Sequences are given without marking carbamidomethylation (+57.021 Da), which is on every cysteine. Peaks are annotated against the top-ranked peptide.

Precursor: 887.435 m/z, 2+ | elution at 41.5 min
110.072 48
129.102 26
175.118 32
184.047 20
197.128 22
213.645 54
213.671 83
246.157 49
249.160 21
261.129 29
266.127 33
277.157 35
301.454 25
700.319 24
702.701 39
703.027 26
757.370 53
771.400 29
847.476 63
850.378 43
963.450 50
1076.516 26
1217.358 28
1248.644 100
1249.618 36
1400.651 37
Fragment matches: [(175.118, "y1"), (246.157, "y2"), (850.378, "y8"), (963.450, "y9"), (1248.644, "y12"), (757.370, "y14(2+)"), (261.129, "b2"), (197.128, "b2-64"), (110.072, "immonium H")]
Candidates:
#1 LM(ox)HQTALLGTAMEDAR 0.90
PTMs: oxidation on M2; Chemical formula: C73H124N22O25S2; Monoisotopic mass: 1772.8549 Da; Share of listed intensity explained: 41%; Bonds covered: 6 of 15; From protein: thioredoxin-disulfide reductase (NADPH) (txnrd3, A0A8M1PCD1); Residues: 172-187; Species: Danio rerio; Observed mass: 1772.855 Da; Residues the ladder does not order: L1-M2, H3-Q4, T5-L7, G9-D14

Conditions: Species of origin: Danio rerio. The sample: material: gastrointestinal tract. Proteins were subjected to digestion with trypsin. Mass spectrometer: Q Exactive HF. Fragmentation method: HCD.